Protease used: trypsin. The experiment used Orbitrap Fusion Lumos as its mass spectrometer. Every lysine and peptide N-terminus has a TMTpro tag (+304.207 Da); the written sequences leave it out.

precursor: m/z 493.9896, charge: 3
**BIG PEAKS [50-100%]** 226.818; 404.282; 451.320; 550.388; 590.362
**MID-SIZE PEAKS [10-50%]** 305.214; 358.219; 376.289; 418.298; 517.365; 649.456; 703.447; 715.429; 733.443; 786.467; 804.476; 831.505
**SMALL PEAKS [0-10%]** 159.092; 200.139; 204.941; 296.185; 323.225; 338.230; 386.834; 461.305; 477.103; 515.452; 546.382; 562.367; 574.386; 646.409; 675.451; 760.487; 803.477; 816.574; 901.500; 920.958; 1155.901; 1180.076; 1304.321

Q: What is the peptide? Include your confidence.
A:
* VWIQVVK [secure]

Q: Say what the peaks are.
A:
590.362 → b2
451.320 → y1
404.282 → b1
550.388 → y2
703.447 → b3
649.456 → y3
831.505 → b4
305.214 → intact tag
376.289 → a1
675.451 → a3
159.092 → imm(W)
760.487 → y4-NH3
562.367 → a2